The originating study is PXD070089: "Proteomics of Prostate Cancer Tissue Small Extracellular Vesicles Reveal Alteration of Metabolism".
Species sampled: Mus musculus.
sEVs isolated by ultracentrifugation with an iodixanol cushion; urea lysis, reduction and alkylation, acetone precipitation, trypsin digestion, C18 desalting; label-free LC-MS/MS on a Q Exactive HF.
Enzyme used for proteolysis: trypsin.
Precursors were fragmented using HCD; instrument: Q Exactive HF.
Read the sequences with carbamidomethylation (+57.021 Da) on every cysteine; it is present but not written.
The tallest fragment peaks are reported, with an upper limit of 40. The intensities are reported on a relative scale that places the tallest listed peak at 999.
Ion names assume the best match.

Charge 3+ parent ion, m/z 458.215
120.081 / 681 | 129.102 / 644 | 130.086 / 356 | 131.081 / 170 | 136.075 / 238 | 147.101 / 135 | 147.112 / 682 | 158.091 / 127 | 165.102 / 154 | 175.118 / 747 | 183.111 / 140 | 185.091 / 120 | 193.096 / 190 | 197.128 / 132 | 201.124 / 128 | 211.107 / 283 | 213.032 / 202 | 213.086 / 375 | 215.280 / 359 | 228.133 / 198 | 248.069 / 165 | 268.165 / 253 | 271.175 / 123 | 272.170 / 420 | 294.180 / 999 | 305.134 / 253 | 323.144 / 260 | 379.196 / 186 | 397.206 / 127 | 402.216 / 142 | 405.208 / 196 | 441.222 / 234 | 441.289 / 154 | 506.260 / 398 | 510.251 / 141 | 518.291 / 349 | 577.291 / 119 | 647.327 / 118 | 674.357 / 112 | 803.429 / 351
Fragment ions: 147.11: y1+, 294.18: y2+, 506.26: y4+, 803.43: y7+, 402.22: y7++, 248.07: b2+, 129.10: y1-H2O+, 130.09: y1-NH3+, 323.14: internal GQH, 510.25: internal PSLPD, 120.08: immonium F
First choice: SCGQHPSLPDFK - good, 90%
Formula: C59H89N17O19S
Matched intensity: 43%
Observed mass: 1371.623 Da
Residues the ladder does not order: S1-C2, G3-H5, P6-L8, P9-D10